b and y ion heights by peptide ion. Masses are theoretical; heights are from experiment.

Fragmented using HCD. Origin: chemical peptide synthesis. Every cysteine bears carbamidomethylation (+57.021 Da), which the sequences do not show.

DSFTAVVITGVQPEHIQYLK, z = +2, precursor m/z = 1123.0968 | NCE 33
BEGIN PEAKS
147.113 ; intensité 870 (y1)
451.182 ; intensité 295 (b4)
522.219 ; intensité 545 (b5)
551.319 ; intensité 243 (y4)
621.288 ; intensité 587 (b6)
801.462 ; intensité 652 (y6)
991.509 ; intensité 372 (b10)
1027.557 ; intensité 974 (y8)
1155.616 ; intensité 263 (y9)
1311.706 ; intensité 614 (y11)
1412.753 ; intensité 999 (y12)
1525.837 ; intensité 522 (y13)
1624.906 ; intensité 447 (y14)
END PEAKS

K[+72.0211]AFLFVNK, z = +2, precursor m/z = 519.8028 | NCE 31
BEGIN PEAKS
147.113 ; intensité 999 (y1)
254.150 ; intensité 27 (y4 2+)
261.156 ; intensité 825 (y2)
272.160 ; intensité 608 (b2)
360.224 ; intensité 199 (y3)
419.229 ; intensité 570 (b3)
419.745 ; intensité 11 (y7 2+)
507.293 ; intensité 307 (y4)
532.313 ; intensité 55 (b4)
620.377 ; intensité 66 (y5)
679.381 ; intensité 48 (b5)
767.445 ; intensité 541 (y6)
778.450 ; intensité 32 (b6)
838.482 ; intensité 262 (y7)
END PEAKS

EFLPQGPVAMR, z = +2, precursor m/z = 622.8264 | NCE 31
BEGIN PEAKS
175.119 ; intensité 203 (y1)
277.118 ; intensité 549 (b2)
287.163 ; intensité 8 (y5 2+)
306.159 ; intensité 47 (y2)
315.673 ; intensité 11 (y6 2+)
377.197 ; intensité 56 (y3)
379.703 ; intensité 14 (y7 2+)
390.202 ; intensité 28 (b3)
428.229 ; intensité 584 (y8 2+)
476.265 ; intensité 41 (y4)
484.771 ; intensité 93 (y9 2+)
487.255 ; intensité 6 (b4)
558.305 ; intensité 16 (y10 2+)
573.318 ; intensité 129 (y5)
630.339 ; intensité 395 (y6)
672.335 ; intensité 15 (b6)
758.398 ; intensité 169 (y7)
769.388 ; intensité 6 (b7)
855.451 ; intensité 999 (y8)
968.535 ; intensité 64 (y9)
END PEAKS

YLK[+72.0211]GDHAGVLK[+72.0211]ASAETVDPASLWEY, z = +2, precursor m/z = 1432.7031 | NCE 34
BEGIN PEAKS
857.415 ; intensité 556 (b7)
1013.505 ; intensité 999 (b9)
1126.589 ; intensité 479 (b10)
1326.705 ; intensité 540 (b11)
END PEAKS

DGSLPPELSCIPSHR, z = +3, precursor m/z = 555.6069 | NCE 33
BEGIN PEAKS
173.056 ; intensité 967 (b2)
175.119 ; intensité 268 (y1)
248.635 ; intensité 75 (y4 2+)
260.088 ; intensité 377 (b3)
496.263 ; intensité 468 (y4)
598.298 ; intensité 310 (y10 2+)
646.824 ; intensité 999 (y11 2+)
769.377 ; intensité 117 (y6)
856.409 ; intensité 169 (y7)
969.493 ; intensité 216 (y8)
1195.589 ; intensité 182 (y10)
END PEAKS

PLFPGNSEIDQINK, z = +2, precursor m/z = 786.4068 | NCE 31
BEGIN PEAKS
147.113 ; intensité 205 (y1)
211.144 ; intensité 999 (b2)
261.156 ; intensité 126 (y2)
358.213 ; intensité 256 (b3)
374.240 ; intensité 34 (y3)
430.230 ; intensité 17 (y7 2+)
455.265 ; intensité 59 (b4)
473.746 ; intensité 14 (y8 2+)
502.298 ; intensité 97 (y4)
559.278 ; intensité 41 (y10 2+)
607.804 ; intensité 247 (y11 2+)
617.325 ; intensité 67 (y5)
626.330 ; intensité 23 (b6)
681.338 ; intensité 136 (y12 2+)
730.409 ; intensité 68 (y6)
859.452 ; intensité 29 (y7)
946.484 ; intensité 37 (y8)
955.488 ; intensité 44 (b9)
1060.527 ; intensité 14 (y9)
1117.548 ; intensité 96 (y10)
1198.574 ; intensité 60 (b11)
1214.601 ; intensité 454 (y11)
1361.670 ; intensité 69 (y12)
1425.701 ; intensité 5 (b13)
1474.754 ; intensité 16 (y13)
END PEAKS

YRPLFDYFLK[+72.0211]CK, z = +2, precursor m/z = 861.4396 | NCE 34
BEGIN PEAKS
147.113 ; intensité 478 (y1)
320.172 ; intensité 376 (b2)
792.404 ; intensité 999 (b6)
955.467 ; intensité 349 (b7)
1102.536 ; intensité 610 (b8)
1215.620 ; intensité 550 (b9)
1415.736 ; intensité 368 (b10)
END PEAKS

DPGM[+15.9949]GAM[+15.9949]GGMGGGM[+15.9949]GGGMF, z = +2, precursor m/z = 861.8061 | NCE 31
BEGIN PEAKS
166.086 ; intensité 638 (y1)
213.087 ; intensité 489 (b2)
270.108 ; intensité 391 (b3)
297.127 ; intensité 999 (y2)
417.144 ; intensité 506 (b4)
468.191 ; intensité 668 (y5)
545.202 ; intensité 385 (b6)
615.227 ; intensité 157 (y6)
692.238 ; intensité 450 (b7)
729.269 ; intensité 28 (y8)
749.259 ; intensité 426 (b8)
786.291 ; intensité 171 (y9)
806.281 ; intensité 501 (b9)
937.321 ; intensité 354 (b10)
994.343 ; intensité 220 (b11)
1051.364 ; intensité 232 (b12)
1108.386 ; intensité 420 (b13)
1249.447 ; intensité 95 (y14)
END PEAKS

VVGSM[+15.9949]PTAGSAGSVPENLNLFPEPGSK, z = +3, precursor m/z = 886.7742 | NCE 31
BEGIN PEAKS
147.113 ; intensité 206 (y1)
199.144 ; intensité 87 (b2)
234.145 ; intensité 108 (y2)
256.166 ; intensité 63 (b3)
291.166 ; intensité 60 (y3)
343.198 ; intensité 14 (b4)
388.219 ; intensité 924 (y4)
490.233 ; intensité 146 (b5)
587.286 ; intensité 13 (b6)
608.322 ; intensité 82 (y11 2+)
614.314 ; intensité 999 (y6)
672.843 ; intensité 104 (y12 2+)
688.333 ; intensité 47 (b7)
721.370 ; intensité 384 (y13 2+)
759.371 ; intensité 209 (b8)
761.383 ; intensité 392 (y7)
816.392 ; intensité 83 (b9)
874.467 ; intensité 331 (y8)
878.449 ; intensité 208 (y17 2+)
903.424 ; intensité 106 (b10)
950.476 ; intensité 150 (y19 2+)
974.461 ; intensité 39 (b11)
988.510 ; intensité 127 (y9)
1031.483 ; intensité 38 (b12)
1036.518 ; intensité 25 (y21 2+)
1101.594 ; intensité 71 (y10)
1118.515 ; intensité 63 (b13)
1215.637 ; intensité 92 (y11)
1217.583 ; intensité 33 (b14)
1344.679 ; intensité 38 (y12)
1441.732 ; intensité 343 (y13)
1540.801 ; intensité 15 (y14)
1557.721 ; intensité 23 (b17)
END PEAKS

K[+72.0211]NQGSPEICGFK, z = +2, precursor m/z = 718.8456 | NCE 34
BEGIN PEAKS
147.113 ; intensité 235 (y1)
294.181 ; intensité 110 (y2)
315.166 ; intensité 999 (b2)
351.203 ; intensité 323 (y3)
443.225 ; intensité 346 (b3)
587.278 ; intensité 42 (b5)
994.466 ; intensité 403 (y9)
END PEAKS

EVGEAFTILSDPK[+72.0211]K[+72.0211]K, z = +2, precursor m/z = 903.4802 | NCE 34
BEGIN PEAKS
147.113 ; intensité 999 (y1)
229.118 ; intensité 234 (b2)
286.140 ; intensité 104 (b3)
347.229 ; intensité 110 (y2)
415.182 ; intensité 218 (b4)
480.274 ; intensité 163 (y7 2+)
486.219 ; intensité 154 (b5)
633.288 ; intensité 110 (b6)
734.336 ; intensité 118 (b7)
END PEAKS